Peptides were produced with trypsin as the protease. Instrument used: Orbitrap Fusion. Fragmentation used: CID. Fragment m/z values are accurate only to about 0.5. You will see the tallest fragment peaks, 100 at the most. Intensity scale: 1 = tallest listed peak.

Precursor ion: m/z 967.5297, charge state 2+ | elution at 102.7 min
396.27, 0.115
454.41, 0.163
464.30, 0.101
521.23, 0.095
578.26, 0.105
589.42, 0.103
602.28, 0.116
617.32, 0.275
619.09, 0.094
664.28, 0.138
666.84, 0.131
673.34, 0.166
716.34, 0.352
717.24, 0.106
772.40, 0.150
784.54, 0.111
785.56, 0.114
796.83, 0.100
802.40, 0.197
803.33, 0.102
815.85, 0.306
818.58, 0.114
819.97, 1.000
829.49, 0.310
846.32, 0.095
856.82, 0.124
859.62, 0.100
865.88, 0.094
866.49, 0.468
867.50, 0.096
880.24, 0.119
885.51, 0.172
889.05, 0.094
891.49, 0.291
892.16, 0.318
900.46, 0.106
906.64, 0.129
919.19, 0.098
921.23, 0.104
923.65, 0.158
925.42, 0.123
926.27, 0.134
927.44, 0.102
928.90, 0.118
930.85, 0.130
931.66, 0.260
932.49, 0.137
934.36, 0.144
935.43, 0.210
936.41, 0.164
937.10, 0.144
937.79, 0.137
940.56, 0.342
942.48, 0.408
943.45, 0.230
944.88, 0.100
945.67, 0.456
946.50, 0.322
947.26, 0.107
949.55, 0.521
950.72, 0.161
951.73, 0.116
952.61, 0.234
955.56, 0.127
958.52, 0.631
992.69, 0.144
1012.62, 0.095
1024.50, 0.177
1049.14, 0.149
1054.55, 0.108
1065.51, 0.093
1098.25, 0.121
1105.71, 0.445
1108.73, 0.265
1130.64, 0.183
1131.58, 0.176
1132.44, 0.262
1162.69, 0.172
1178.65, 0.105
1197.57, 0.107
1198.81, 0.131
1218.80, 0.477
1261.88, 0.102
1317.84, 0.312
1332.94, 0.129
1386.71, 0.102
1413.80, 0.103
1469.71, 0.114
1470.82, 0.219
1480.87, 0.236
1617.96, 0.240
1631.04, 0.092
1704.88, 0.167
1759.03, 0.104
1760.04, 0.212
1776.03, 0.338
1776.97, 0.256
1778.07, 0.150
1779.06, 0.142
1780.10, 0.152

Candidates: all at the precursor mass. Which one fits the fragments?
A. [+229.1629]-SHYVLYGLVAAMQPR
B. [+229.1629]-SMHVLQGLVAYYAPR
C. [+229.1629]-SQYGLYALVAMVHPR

[+229.1629]-SHYVLYGLVAAMQPR, option A.

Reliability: 0.99
Fragment assignments: y5 = 602.28, y6 = 673.34, y7 = 772.40, y8 = 885.51, y9 = 942.48, y10 = 1105.71, y11 = 1218.80, y12 = 1317.84, y13 = 1480.87, y14 = 1617.96, b2 = 454.41, b3 = 617.32, b4 = 716.34, b5 = 829.49, b6 = 992.69, b8 = 1162.69, b9 = 1261.88, b10 = 1332.94, b14 = 1760.04, a3 = 589.42, prec-H2O++ = 958.52, b4 isotope = 717.24, y9 isotope = 943.45